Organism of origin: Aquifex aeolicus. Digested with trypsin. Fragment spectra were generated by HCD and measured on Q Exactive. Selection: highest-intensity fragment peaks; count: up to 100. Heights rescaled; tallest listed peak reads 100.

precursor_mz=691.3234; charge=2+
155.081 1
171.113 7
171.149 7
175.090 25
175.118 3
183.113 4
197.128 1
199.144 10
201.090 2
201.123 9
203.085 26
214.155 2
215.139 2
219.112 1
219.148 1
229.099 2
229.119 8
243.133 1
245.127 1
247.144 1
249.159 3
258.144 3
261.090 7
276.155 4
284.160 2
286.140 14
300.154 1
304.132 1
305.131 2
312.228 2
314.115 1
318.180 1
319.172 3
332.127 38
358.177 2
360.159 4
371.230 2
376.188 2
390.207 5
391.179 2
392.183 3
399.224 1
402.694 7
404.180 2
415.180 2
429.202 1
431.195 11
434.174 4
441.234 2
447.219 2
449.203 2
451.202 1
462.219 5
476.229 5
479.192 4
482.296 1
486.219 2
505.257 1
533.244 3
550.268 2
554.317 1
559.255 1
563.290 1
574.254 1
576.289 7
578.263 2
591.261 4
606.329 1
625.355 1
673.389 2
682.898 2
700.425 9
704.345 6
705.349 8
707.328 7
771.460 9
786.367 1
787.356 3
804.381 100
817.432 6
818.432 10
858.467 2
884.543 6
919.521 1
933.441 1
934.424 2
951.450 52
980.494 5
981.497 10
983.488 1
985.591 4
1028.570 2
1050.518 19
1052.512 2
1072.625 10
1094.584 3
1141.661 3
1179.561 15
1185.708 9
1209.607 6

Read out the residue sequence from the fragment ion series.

With a charge of 2+, the precursor at m/z 691.3234 amounts to 1380.632 Da as a neutral molecule.

Series: y; read from: C-terminus; start: water plus a proton (19.018):
y1 175.118: +156.100 = R
y3 319.172: +144.054 = a mass that would fit G + S
y4 390.207: +71.035 = A
y5 576.289: +186.082 = W
y6 707.328: +131.039 = M
y7 804.381: +97.053 = P
y8 951.450: +147.069 = F
y9 1050.518: +99.068 = V
y10 1179.561: +129.043 = E
Mass difference, last y ion to MH+: 202.08 = a mass that would fit A + M, or D + S, or T + T

b ions read from the N-terminal end; the starting point is a proton (1.007):
b2 203.085: +202.078 = a mass that would fit A + M, or D + S, or T + T
b3 332.127: +129.042 = E
b4 431.195: +99.068 = V
b5 578.263: +147.068 = F

Sequence with mass gaps: <gap 202.078>EVFPMWA<gap 144.054>R.

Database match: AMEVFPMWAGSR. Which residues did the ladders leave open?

Gap 202.078 -> AM (202.078)
Gap 144.054 -> GS (144.053)
The whole peptide comes to 1380.632 Da, against 1380.632 measured.

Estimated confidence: almost certain
Identified fragments: [(175.090, "a2"), (175.118, "y1"), (201.123, "internal-EV-CO"), (203.085, "b2"), (219.148, "internal-VF-CO"), (229.099, "internal-PM"), (229.119, "internal-EV"), (245.127, "y2-NH3"), (247.144, "internal-VF"), (261.090, "internal-ME"), (304.132, "a3"), (314.115, "b3-H2O"), (319.172, "y3"), (332.127, "b3"), (358.177, "internal-EVF-H2O"), (360.159, "internal-MEV"), (376.188, "internal-EVF"), (390.207, "y4"), (402.694, "y7²⁺"), (415.180, "internal-PMW"), (431.195, "b4"), (476.229, "y8²⁺"), (486.219, "internal-PMWA"), (550.268, "a5"), (576.289, "y5"), (578.263, "b5"), (707.328, "y6"), (786.367, "y7-H2O"), (787.356, "y7-NH3"), (804.381, "y7"), (933.441, "y8-H2O"), (934.424, "y8-NH3"), (951.450, "y8"), (1050.518, "y9"), (1179.561, "y10")]